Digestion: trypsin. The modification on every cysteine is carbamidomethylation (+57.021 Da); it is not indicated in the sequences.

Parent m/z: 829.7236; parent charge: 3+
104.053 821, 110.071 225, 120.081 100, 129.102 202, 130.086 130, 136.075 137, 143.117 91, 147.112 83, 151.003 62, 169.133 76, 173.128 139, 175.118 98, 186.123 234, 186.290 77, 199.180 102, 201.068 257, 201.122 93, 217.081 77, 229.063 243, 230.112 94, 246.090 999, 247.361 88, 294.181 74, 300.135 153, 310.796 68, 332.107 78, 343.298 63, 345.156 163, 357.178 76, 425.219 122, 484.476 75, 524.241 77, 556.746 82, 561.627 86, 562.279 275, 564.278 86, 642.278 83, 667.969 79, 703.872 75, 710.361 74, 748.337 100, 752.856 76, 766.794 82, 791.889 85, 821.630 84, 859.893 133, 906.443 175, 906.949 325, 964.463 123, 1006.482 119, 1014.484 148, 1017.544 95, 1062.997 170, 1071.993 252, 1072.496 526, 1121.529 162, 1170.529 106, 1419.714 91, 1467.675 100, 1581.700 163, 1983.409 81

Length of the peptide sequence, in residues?
It has 21 residues.

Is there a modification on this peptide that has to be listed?
No, nothing to report.

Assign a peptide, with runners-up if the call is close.
* MNVDTDTQYAFTRPVADHMFK (99%)

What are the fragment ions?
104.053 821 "imm. M", 110.071 225 "imm. H", 120.081 100 "imm. F", 129.102 202 "y1-H2O", 130.086 130 "y1-NH3", 136.075 137 "imm. Y", 143.117 91 "none", 147.112 83 "y1", 151.003 62 "none", 169.133 76 "none", 173.128 139 "none", 175.118 98 "none", 186.123 234 "none", 186.290 77 "none", 199.180 102 "none", 201.068 257 "none", 201.122 93 "none", 217.081 77 "int DT", 229.063 243 "b2-NH3", 230.112 94 "int TQ", 246.090 999 "b2", 247.361 88 "none", 294.181 74 "y2", 300.135 153 "none", 310.796 68 "none", 332.107 78 "int DTD", 343.298 63 "none", 345.156 163 "b3", 357.178 76 "none", 425.219 122 "y3", 484.476 75 "none", 524.241 77 "none", 556.746 82 "none", 561.627 86 "none", 562.279 275 "y4", 564.278 86 "none", 642.278 83 "none", 667.969 79 "none", 703.872 75 "none", 710.361 74 "y12^2", 748.337 100 "y6", 752.856 76 "none", 766.794 82 "none", 791.889 85 "y13^2", 821.630 84 "none", 859.893 133 "none", 906.443 175 "y15^2", 906.949 325 "y15^2+i", 964.463 123 "none", 1006.482 119 "none", 1014.484 148 "y17^2", 1017.544 95 "none", 1062.997 170 "y18-H2O^2", 1071.993 252 "y18^2", 1072.496 526 "y18^2+i", 1121.529 162 "y19^2", 1170.529 106 "none", 1419.714 91 "y12", 1467.675 100 "none", 1581.700 163 "none", 1983.409 81 "none"

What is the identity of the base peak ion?
m/z 246.090: b2, the first 2 residues (MN), charge 1+.

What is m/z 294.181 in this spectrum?
For m/z 294.181, the assignment is y2: the last 2 residues (FK), charge 1+.

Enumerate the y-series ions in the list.
y1, y2, y3, y4, y6, y12, y13, y15, y17, y18 and y19.